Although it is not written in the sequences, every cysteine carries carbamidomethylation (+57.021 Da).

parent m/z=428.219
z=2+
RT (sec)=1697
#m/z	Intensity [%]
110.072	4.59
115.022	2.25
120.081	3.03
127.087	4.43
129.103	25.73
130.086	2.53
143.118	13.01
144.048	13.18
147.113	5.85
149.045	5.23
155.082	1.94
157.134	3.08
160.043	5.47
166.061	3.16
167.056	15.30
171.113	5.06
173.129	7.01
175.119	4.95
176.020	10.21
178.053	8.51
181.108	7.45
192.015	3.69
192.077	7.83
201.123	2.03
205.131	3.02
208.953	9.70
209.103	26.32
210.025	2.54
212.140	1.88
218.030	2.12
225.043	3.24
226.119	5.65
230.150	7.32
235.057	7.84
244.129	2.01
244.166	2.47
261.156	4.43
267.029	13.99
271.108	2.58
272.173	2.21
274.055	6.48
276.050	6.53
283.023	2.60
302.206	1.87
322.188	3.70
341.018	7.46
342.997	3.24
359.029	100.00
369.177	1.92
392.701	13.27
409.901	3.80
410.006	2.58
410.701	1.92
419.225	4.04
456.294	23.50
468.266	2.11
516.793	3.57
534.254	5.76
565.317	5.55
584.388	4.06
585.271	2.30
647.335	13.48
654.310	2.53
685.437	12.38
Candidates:
- AHIDSANK (confidence 99%)
Modified residues: none | Molecular formula: C35H58N12O13 | Calculated monoisotopic mass: 854.4246 Da | Explained intensity: 24% | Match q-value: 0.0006 | From protein: Myosin-9 (MYH9, P35579) | Observed mass: 854.423 Da | Specificity: one end was not made by the enzyme
Marked peaks:
ion	m/z
y1	147.113
y2	261.156
y4	419.225
y5	534.254
y6	647.335
y7(2+)	392.701
b2	209.103
b3	322.188
y1-18	129.103
y1-17	130.086
y2-17	244.129
a2	181.108
Imm-H	110.072

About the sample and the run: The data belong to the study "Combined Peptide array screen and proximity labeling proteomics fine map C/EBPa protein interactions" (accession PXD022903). The biological source of the sample is Homo sapiens. Conditions of this sample: strain: NB4; material: cells; extract: neutravidin pulldown of biotinylated proteins; method: BioID, label-free DDA, Q Exactive HF-X. The sample was digested using trypsin. Method used for fragmentation: HCD.